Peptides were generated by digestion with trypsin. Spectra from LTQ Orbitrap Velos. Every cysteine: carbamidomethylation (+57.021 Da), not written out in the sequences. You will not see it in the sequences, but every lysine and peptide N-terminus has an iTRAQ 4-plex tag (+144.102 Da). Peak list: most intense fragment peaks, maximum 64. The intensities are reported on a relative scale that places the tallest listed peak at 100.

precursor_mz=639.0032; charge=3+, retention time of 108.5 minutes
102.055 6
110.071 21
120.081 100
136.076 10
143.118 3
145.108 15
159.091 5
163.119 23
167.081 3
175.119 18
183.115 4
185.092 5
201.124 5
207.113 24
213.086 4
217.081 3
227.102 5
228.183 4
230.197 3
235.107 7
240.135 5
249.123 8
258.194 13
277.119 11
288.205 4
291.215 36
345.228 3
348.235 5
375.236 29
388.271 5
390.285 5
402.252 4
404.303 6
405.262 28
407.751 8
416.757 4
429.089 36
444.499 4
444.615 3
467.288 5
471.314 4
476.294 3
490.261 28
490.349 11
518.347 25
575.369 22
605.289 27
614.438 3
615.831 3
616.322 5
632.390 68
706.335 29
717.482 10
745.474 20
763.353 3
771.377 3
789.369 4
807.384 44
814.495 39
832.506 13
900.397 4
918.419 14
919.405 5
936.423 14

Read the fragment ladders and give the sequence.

The precursor at m/z 639.0032, charge 3+, has a neutral mass of 1913.988 Da.

The y series is read from the C-terminus and starts from water plus a proton (19.018):
y1 175.119: +156.101 = R
y2 288.205: +113.086 = L/I
y3 375.236: +87.031 = S
y4 490.261: +115.025 = D
y5 605.289: +115.028 = D
y6 706.335: +101.046 = T
y7 807.384: +101.049 = T
y8 936.423: +129.039 = E
Remainder from the last y ion to MH+: 978.57 = an open gap

b series (read from the N-terminus; start 1.007, a proton):
b1 258.194: +257.187 = L/I with the terminal +144.10
b2 405.262: +147.068 = F
b3 518.347: +113.085 = L/I
b4 575.369: +57.022 = G
b5 632.390: +57.021 = G
b6 745.474: +113.084 = L/I
b7 832.506: +87.032 = S

Between the cleavages of b 832.506 and y 936.423, by the precursor mass: 147.07 = F

We match the spectrum to LFIGGLSFETTDDSLR, calculated mass 1913.986 Da. The steps do not tell L from I, so the letters chosen there are not shown by the ladders.

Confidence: 99%
Interpreted peaks: 102.06 (Imm-E), 120.08 (Imm-F), 145.11 (cleaved tag), 175.12 (y1), 183.12 (LS-H2O internal), 201.12 (LS internal), 207.11 (SF-CO internal), 217.08 (TD internal), 230.20 (a1), 235.11 (SF internal), 249.12 (FE-CO internal), 258.19 (b1), 277.12 (FE internal), 288.21 (y2), 375.24 (y3), 405.26 (b2), 490.26 (y4), 490.35 (a3), 518.35 (b3), 575.37 (b4), 605.29 (y5), 632.39 (b5), 706.34 (y6), 717.48 (a6), 745.47 (b6), 789.37 (y7-H2O), 807.38 (y7), 814.50 (b7-H2O), 832.51 (b7), 918.42 (y8-H2O), 919.41 (y8-NH3), 936.42 (y8)